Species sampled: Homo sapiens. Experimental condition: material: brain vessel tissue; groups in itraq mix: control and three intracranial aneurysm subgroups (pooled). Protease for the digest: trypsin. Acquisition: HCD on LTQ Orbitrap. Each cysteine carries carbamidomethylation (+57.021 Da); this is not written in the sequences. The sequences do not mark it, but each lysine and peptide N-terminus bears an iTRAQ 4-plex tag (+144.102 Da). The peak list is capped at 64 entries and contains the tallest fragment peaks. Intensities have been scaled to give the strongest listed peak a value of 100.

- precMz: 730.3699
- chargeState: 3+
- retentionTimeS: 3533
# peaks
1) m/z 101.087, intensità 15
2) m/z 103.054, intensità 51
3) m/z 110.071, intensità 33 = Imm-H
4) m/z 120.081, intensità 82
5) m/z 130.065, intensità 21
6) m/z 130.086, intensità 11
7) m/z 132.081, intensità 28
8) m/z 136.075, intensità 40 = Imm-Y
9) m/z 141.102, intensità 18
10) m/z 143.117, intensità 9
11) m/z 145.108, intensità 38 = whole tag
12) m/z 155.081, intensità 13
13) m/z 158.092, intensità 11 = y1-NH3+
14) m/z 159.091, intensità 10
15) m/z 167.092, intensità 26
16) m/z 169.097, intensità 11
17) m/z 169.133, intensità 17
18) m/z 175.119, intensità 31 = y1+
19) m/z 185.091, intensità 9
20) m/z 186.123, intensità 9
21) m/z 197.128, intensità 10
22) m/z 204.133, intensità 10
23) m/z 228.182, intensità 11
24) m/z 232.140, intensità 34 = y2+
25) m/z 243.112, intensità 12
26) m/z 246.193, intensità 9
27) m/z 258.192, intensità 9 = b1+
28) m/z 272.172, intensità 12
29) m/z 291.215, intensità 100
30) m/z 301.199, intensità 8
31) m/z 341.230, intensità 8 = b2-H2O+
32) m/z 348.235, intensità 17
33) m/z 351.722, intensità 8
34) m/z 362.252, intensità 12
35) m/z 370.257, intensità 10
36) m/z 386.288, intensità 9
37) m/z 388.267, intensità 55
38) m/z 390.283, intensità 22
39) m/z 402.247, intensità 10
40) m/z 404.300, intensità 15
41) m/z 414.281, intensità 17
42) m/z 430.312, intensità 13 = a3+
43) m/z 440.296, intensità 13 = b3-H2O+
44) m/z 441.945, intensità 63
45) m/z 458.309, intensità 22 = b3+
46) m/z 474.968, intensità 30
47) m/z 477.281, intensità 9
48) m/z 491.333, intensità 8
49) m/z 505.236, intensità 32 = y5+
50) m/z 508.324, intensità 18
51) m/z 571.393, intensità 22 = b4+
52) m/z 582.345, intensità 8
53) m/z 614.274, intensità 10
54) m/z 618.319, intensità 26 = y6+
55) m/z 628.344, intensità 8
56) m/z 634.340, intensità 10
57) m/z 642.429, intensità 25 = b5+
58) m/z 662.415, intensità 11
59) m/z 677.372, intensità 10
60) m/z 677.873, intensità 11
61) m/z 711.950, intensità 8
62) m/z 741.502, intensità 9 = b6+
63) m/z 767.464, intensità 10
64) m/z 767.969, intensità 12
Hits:
#1 ITVIAVYEDGDGGHLTGN[Deamidated]GR (confidence 0.85)
Elemental formula: C91[13C]3H149N26[15N]O33
Calculated mass: 2188.0882 Da
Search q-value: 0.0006
Protein match: Collagen alpha-1(XII) chain (COL12A1, Q99715)
Location: 2093-2112
Observed mass: 2188.088 Da